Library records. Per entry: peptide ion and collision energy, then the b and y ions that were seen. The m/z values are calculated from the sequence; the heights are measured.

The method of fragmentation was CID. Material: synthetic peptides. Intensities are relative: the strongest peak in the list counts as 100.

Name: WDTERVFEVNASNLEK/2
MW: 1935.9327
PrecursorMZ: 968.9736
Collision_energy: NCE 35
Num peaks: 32
389.239 4 y3
503.282 4 y4
532.204 2 b4
581.780 2 b9(2+)
590.314 7 y5
661.352 6 y6
674.320 2 b11(2+)
688.305 6 b5
703.375 5 y12(2+)
717.836 1 b12(2+)
767.897 2 y13(2+)
774.857 2 b13(2+)
775.394 17 y7
787.373 7 b6
818.420 100 y14(2+)
831.400 10 b14(2+)
874.463 17 y8
875.934 8 y15(2+)
895.921 3 b15(2+)
934.442 12 b7
1003.505 6 y9
1063.484 25 b8
1150.574 6 y10
1162.553 27 b9
1249.642 4 y11
1276.596 11 b10
1347.633 11 b11
1405.743 2 y12
1434.665 7 b12
1548.708 6 b13
1661.792 7 b14
1790.834 8 b15

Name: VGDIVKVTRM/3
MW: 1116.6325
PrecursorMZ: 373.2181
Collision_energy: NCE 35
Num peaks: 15
157.097 4 b2
253.641 2 y4(2+)
272.124 4 b3
317.689 3 y5(2+)
356.224 7 b7(2+)
367.223 16 y6(2+)
385.208 1 b4
407.207 2 y3
423.765 5 y7(2+)
481.279 30 y8(2+)
484.277 2 b5
484.798 3 b9(2+)
506.276 4 y4
509.789 100 y9(2+)
612.372 1 b6

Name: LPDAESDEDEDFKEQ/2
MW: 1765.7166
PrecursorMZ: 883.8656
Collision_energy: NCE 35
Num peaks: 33
276.119 7 y2
326.171 8 b3
397.208 6 b4
404.214 25 y3
520.214 4 y8(2+)
526.251 17 b5
551.282 52 y4
577.728 1 y9(2+)
613.283 9 b6
621.244 2 y10(2+)
666.309 26 y5
685.765 1 y11(2+)
721.284 2 y12(2+)
728.310 33 b7
746.310 25 b13(2+)
778.797 8 y13(2+)
795.352 31 y6
810.831 100 b14(2+)
827.324 80 y14(2+)
857.352 20 b8
910.379 23 y7
972.379 38 b9
1039.422 31 y8
1101.422 19 b10
1154.448 22 y9
1216.449 84 b11
1241.480 54 y10
1363.517 45 b12
1370.523 17 y11
1441.560 17 y12
1491.612 35 b13
1556.587 12 y13
1620.655 13 b14

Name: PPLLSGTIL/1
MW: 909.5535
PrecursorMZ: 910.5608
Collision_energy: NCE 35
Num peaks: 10
308.197 19 b3
421.281 53 b4
490.287 9 y5
508.313 23 b5
565.334 11 b6
603.371 7 y6
666.382 54 b7
716.455 2 y7
779.466 100 b8
813.508 16 y8

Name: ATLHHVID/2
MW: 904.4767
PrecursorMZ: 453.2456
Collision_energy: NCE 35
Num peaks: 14
173.092 2 b2
247.129 14 y2
330.185 18 b6(2+)
346.197 1 y3
367.203 9 y6(2+)
386.727 100 b7(2+)
417.727 4 y7(2+)
423.235 4 b4
483.256 4 y4
560.294 7 b5
620.315 6 y5
659.362 42 b6
733.399 6 y6
772.446 3 b7

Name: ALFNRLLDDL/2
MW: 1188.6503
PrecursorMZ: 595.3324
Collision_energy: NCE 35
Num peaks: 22
185.128 7 b2
247.129 19 y2
332.197 5 b3
358.216 4 b6(2+)
362.156 29 y3
414.758 12 b7(2+)
429.738 45 y7(2+)
446.240 3 b4
472.272 11 b8(2+)
475.240 21 y4
503.272 49 y8(2+)
529.785 88 b9(2+)
559.814 7 y9(2+)
588.324 9 y5
602.341 14 b5
715.425 31 b6
744.425 4 y6
828.509 100 b7
858.468 17 y7
943.536 34 b8
1005.536 31 y8
1058.563 17 b9

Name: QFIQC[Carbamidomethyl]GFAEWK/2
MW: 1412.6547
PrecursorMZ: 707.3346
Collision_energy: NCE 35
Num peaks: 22
276.134 11 b2
333.192 55 y2
389.218 27 b3
449.200 1 y7(2+)
462.235 33 y3
513.229 37 y8(2+)
517.277 15 b4
533.272 61 y4
569.771 25 y9(2+)
643.305 20 y10(2+)
677.308 14 b5
680.340 19 y5
734.329 2 b6
737.362 69 y6
881.397 9 b7
897.392 100 y7
952.435 9 b8
1025.451 56 y8
1081.477 26 b9
1138.535 38 y9
1267.556 9 b10
1285.603 2 y10

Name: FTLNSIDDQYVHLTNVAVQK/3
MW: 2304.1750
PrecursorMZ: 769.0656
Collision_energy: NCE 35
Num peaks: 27
249.123 6 b2
374.240 1 y3
445.277 3 y4
476.250 5 b4
505.293 5 y9(2+)
544.345 1 y5
554.827 2 y10(2+)
563.282 3 b5
636.359 7 y11(2+)
658.388 8 y6
676.366 3 b6
700.388 10 y12(2+)
717.338 4 b12(2+)
757.902 39 y13(2+)
759.436 8 y7
791.393 2 b7
815.415 83 y14(2+)
872.520 61 y8
906.420 8 b8
915.473 73 y16(2+)
930.960 1 b16(2+)
966.479 2 b17(2+)
972.495 100 y17(2+)
1009.579 6 y9
1029.037 100 y18(2+)
1080.042 11 b19(2+)
1108.647 1 y10

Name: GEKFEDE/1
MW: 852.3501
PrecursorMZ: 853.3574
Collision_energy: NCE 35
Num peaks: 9
263.087 1 y2
315.166 5 b3
392.130 2 y3
462.235 20 b4
539.198 7 y4
591.277 36 b5
667.293 33 y5
706.304 100 b6
796.336 3 y6

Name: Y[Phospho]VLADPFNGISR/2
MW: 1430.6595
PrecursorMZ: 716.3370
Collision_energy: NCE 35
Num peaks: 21
262.151 7 y2
343.105 30 b2
375.235 2 y3
432.257 8 y4
453.227 2 y8(2+)
456.189 47 b3
527.227 29 b4
545.288 19 y10(2+)
546.299 8 y5
594.822 1 y11(2+)
642.253 38 b5
693.368 4 y6
790.421 100 y7
886.375 4 b7
905.448 79 y8
976.485 47 y9
1000.418 5 b8
1057.439 1 b9
1089.569 25 y10
1170.523 10 b10
1257.555 2 b11

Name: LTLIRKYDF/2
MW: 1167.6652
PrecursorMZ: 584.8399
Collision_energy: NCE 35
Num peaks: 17
215.139 8 b2
281.113 4 y2
328.223 3 b3
421.232 2 y6(2+)
444.177 13 y3
477.774 29 y7(2+)
502.300 100 b8(2+)
528.298 32 y8(2+)
572.271 13 y4
597.408 4 b5
725.503 13 b6
728.373 14 y5
841.457 12 y6
888.567 10 b7
954.541 13 y7
1003.594 3 b8
1055.588 2 y8

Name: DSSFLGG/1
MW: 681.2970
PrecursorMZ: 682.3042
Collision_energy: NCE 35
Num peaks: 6
246.145 1 y3
393.213 3 y4
437.167 10 b4
480.245 3 y5
550.251 100 b5
607.272 35 b6

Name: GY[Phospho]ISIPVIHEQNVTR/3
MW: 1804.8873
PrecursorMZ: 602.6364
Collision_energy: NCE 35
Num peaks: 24
245.143 2 y4(2+)
276.167 2 y2
301.058 23 b2
375.235 2 y3
414.142 26 b3
442.223 7 y7(2+)
489.278 5 y4
498.765 14 y8(2+)
501.174 9 b4
530.765 4 b9(2+)
548.299 6 y9(2+)
596.825 100 y10(2+)
614.259 7 b5
617.337 4 y5
653.367 21 y11(2+)
696.883 82 y12(2+)
711.311 1 b6
716.337 1 b12(2+)
746.379 8 y6
753.425 46 y13(2+)
810.380 1 b7
816.395 2 b14(2+)
883.438 6 y7
996.522 2 y8